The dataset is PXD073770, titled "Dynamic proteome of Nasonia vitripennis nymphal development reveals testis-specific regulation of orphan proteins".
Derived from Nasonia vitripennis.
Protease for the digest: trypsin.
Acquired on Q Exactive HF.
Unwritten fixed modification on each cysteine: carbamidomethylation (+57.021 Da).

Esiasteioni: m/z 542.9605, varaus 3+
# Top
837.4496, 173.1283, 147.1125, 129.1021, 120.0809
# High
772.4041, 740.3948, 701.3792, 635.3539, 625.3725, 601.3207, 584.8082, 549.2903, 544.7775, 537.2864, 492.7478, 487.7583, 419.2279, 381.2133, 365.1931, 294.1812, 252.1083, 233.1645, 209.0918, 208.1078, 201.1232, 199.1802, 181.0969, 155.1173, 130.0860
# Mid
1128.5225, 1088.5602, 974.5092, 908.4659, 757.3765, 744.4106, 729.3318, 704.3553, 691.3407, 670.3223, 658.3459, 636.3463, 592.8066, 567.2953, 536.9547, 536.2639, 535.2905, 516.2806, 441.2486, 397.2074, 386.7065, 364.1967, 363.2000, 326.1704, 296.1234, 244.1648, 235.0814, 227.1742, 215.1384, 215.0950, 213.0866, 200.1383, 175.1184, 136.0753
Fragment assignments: y1 at 147.1125 | y2 at 294.1812 | y3 at 441.2486 | y5 at 625.3725 | y6 at 740.3948 | y7 at 837.4496 | y7++ at 419.2279 | y8 at 974.5092 | y8++ at 487.7583 | y9 at 1088.5602 | y9++ at 544.7775 | y10++ at 601.3207 | y12++ at 701.3792 | y1-H2O at 129.1021 | y1-NH3 at 130.0860 | y9-NH3++ at 536.2639 | y10-NH3++ at 592.8066 | b2-H2O at 208.1078 | b2-NH3 at 209.0918 | b3-NH3 at 296.1234 | b6-H2O at 635.3539 | b7-H2O at 772.4041 | b7-H2O++ at 386.7065 | b9-H2O++ at 492.7478 | b10-H2O++ at 549.2903 | b11-H2O++ at 584.8082 | b12-H2O++ at 658.3459 | parent-H2O+++ at 536.9547 | parent-NH3+++ at 537.2864 | int(SI-CO) at 173.1283 | int(II-CO) at 199.1802 | int(SI) at 201.1232 | int(PD) at 213.0866 | int(II) at 227.1742 | int(NH) at 252.1083 | int(PDL) at 326.1704 | int(INH) at 365.1931 | int(PDLA) at 397.2074 | int(PDLAFF) at 691.3407 | immonium F at 120.0809
Putative peptide: QPSIINHPDLAFFK
Conf.: 0.99
Other contenders: nothing close
Modifications: none
Molecular formula: C77H115N19O20
Intensity explained: 80%
Bond coverage: 10 of 13
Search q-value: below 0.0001
Protein match: STI1 domain-containing protein (100680118, A0A7M7HAW2)
Protein positions: 30-43
Species: Nasonia vitripennis
Order not shown by the fragments: Q1-P2, S3-I4, L10-A11